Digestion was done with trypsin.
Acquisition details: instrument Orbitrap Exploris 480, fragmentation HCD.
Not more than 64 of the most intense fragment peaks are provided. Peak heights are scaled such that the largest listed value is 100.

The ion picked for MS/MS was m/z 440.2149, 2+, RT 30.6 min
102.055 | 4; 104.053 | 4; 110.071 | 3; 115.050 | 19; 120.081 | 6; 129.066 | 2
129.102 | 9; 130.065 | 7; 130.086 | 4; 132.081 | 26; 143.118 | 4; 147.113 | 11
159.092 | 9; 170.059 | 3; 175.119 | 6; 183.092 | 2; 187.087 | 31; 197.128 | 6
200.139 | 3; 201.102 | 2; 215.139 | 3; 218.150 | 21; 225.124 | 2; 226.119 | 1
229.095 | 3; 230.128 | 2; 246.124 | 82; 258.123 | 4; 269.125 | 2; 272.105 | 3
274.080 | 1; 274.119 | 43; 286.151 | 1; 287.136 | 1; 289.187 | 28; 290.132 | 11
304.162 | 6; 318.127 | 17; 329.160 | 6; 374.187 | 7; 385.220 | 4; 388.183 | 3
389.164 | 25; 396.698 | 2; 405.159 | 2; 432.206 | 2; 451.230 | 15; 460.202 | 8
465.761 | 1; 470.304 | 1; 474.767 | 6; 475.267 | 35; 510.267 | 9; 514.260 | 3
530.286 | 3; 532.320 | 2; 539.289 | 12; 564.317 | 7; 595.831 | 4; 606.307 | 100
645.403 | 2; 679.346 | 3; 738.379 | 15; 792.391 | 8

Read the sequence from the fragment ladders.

The 2+ precursor at m/z 440.2149 corresponds to a neutral mass of 878.415 Da.

Here is the y series, read from the C-terminus and starting from water plus a proton (19.018):
y1 147.113: +128.095 = K
y2 218.150: +71.037 = A
y3 289.187: +71.037 = A
y4 475.267: +186.080 = W
y5 606.307: +131.040 = M
y6 792.391: +186.084 = W
Beyond the last y ion, up to the whole peptide (MH+): 87.03 = S

b series read N-terminus first; origin at a proton (1.007):
b2 274.119: +273.112 = a mass that would fit S + W
b3 405.159: +131.040 = M

The peptide assignment is SWMWAAK, for which the calculated mass is 878.411 Da.

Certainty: 0.99
Marked peaks: 147.113 is y1, 218.150 is y2, 289.187 is y3, 475.267 is y4, 606.307 is y5, 792.391 is y6, 396.698 is y6++, 274.119 is b2, 405.159 is b3, 129.102 is y1-H2O, 130.086 is y1-NH3, 200.139 is y2-H2O, 388.183 is y6-NH3++, 246.124 is a2, 230.128 is int. WA-CO, 258.123 is int. WA, 290.132 is int. WM-CO, 318.127 is int. WM, 329.160 is int. WAA, 389.164 is int. MWA, 460.202 is int. MWAA, 104.053 is Imm-M, 159.092 is Imm-W